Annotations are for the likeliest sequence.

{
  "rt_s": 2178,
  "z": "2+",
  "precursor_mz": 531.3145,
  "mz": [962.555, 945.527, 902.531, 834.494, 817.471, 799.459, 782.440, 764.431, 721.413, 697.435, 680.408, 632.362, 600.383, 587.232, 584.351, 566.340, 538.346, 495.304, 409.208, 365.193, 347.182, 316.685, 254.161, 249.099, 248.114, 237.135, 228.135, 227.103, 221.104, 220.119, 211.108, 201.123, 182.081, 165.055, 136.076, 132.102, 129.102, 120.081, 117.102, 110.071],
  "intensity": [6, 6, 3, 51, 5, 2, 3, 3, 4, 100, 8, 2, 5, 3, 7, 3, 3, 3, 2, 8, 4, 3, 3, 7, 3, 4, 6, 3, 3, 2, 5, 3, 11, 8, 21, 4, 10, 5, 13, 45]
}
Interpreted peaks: 132.102 y1 +L, 600.383 y5, 697.435 y6 +P, 834.494 y7 +H, 962.555 y8 +Q, 228.135 b2 +VQ, 365.193 b3 +H, 680.408 y6-NH3, 817.471 y7-NH3, 945.527 y8-NH3, 211.108 b2-NH3, 347.182 b3-H2O, 254.161 int(PR), 495.304 int(PRLQ), 566.340 int(PRLQA), 110.071 H immonium
ID: VQHPRLQAL
Estimated confidence: 0.99
Chemical formula: C47H80N16O12
Calculated mass: 1060.6142 Da
Matched intensity: 67%
Order not fixed by the main ion series: R5-A8

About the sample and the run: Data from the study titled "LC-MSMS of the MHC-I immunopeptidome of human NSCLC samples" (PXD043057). The sample is from Homo sapiens. Sample conditions: material: lung tumor tissue; clinical group: non-small cell lung carcinoma; extract: MHC class I immunoprecipitation (W6/32), eluted peptides. No enzymatic digestion preceded the measurement of these peptides. The data come from orbitrap.